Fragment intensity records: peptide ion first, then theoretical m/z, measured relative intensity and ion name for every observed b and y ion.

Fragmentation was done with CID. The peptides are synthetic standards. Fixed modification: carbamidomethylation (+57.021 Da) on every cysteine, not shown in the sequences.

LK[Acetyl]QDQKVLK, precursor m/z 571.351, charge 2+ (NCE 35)
260.197 17 y2
284.197 44 b2
359.265 9 y3
392.222 3 b6++
412.255 11 b3
429.756 2 y7++
441.756 10 b7++
487.360 8 y4
498.298 6 b8++
514.809 50 y8++
527.282 19 b4
615.419 30 y5
655.341 7 b5
730.446 30 y6
783.436 10 b6
858.504 100 y7
882.504 45 b7
995.588 52 b8
1028.610 2 y8

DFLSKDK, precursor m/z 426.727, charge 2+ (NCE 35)
147.113 9 y1
262.140 2 y2
263.103 54 b2
295.679 4 y5++
369.213 100 y6++
376.187 31 b3
390.235 5 y3
463.219 9 b4
477.267 51 y4
590.351 86 y5
591.314 23 b5
706.341 2 b6

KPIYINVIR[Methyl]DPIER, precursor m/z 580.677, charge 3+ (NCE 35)
226.155 1 b2
304.162 2 y2
414.753 1 b7++
456.767 1 y7++
502.302 1 b4
506.301 1 y8++
514.298 25 y4
556.353 2 b9++
563.322 6 y9++
613.866 18 b10++
615.386 1 b5
619.864 6 y10++
701.396 20 y11++
757.938 13 y12++
783.456 7 b13++
806.464 100 y13++

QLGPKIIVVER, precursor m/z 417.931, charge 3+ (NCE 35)
175.119 5 y1
202.119 7 y3++
242.150 5 b2
251.653 18 y4++
304.162 16 y2
308.195 11 y5++
364.737 23 y6++
375.747 11 b7++
403.230 70 y3
425.281 2 b8++
502.298 100 y4
505.821 86 y9++
524.319 5 b5
562.364 2 y10++
615.382 27 y5
637.403 2 b6
728.466 5 y6

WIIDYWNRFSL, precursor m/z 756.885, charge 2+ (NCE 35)
219.134 4 y2
300.171 22 b2
366.202 10 y3
411.716 1 y6++
413.255 8 b3
522.303 15 y4
528.282 14 b4
574.288 13 b8++
607.304 12 y9++
636.346 28 y5
647.822 38 b9++
663.846 7 y10++
691.345 100 b5
822.426 43 y6
877.424 12 b6
985.489 27 y7
991.467 7 b7
1100.516 47 y8
1147.568 25 b8
1213.600 74 y9
1294.637 22 b9
1381.669 2 b10

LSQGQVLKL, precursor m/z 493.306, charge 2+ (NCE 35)
201.123 16 b2
260.197 68 y2
329.182 6 b3
373.281 29 y3
386.203 5 b4
393.248 46 y7++
427.758 40 b8++
436.764 22 y8++
472.349 20 y4
514.262 20 b5
600.408 6 y5
613.330 25 b6
657.429 55 y6
726.414 100 b7
785.488 43 y7
854.509 23 b8
872.520 21 y8

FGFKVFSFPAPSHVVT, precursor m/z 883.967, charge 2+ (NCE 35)
352.166 2 b3
455.261 2 y4
480.261 3 b4
480.753 1 b8++
521.272 1 y10++
579.329 9 b5
639.346 12 y6
644.340 1 y12++
708.388 5 y13++
710.383 4 y7
725.369 16 b13++
726.397 13 b6
774.904 59 b14++
781.922 4 y14++
807.436 41 y8
810.433 15 y15++
813.429 11 b7
824.438 100 b15++
954.504 11 y9
960.498 32 b8
1041.536 11 y10
1057.551 2 b9
1128.588 16 b10
1188.605 17 y11
1225.641 1 b11
1287.673 10 y12
1312.672 3 b12
1449.731 2 b13

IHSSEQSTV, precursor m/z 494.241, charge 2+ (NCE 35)
219.134 21 y2
251.150 7 b2
306.166 14 y3
341.661 4 b6++
434.225 11 y4
435.701 100 b8++
554.257 14 b5
682.315 36 b6
737.331 7 y7
769.348 36 b7
870.395 43 b8